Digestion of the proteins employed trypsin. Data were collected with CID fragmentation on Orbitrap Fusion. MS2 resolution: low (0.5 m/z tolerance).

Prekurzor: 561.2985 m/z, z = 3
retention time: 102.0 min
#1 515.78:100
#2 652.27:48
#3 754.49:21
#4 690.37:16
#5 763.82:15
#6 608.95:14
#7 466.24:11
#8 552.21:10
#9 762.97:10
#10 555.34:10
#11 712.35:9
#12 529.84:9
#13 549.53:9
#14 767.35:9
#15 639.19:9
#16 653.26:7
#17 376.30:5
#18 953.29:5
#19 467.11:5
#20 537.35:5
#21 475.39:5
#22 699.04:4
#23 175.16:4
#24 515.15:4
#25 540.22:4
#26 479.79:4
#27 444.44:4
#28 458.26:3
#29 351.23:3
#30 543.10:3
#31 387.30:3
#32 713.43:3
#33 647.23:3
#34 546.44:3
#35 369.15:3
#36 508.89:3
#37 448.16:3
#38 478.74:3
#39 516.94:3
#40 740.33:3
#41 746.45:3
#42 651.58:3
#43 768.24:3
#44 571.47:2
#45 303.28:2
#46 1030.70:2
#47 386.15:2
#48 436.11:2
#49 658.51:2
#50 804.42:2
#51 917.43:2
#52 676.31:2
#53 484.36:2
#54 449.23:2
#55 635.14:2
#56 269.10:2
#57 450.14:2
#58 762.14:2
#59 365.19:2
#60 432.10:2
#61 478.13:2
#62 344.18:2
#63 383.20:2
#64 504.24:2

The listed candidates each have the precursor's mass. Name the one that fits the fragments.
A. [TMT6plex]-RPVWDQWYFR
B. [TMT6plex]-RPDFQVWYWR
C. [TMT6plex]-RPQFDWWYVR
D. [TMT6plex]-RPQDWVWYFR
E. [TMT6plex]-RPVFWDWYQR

E; [TMT6plex]-RPVFWDWYQR.

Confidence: 99%
Peak assignments:
- y1 +R, 175.16
- y2 +Q, 303.28
- y3 +Y, 466.24
- y4 +W, 652.27
- y5 +D, 767.35
- b5++, 458.26
- b6 +D, 1030.70
- b6++, 515.78
- b7++ +W, 608.95
- b8++ +Y, 690.37
- b9++ +Q, 754.49
- b4-NH3, 712.35
- p-H2O+++, 555.34
- y3 isotope, 467.11
- y4 isotope, 653.26
- b4-NH3 isotope, 713.43
- y5 isotope, 768.24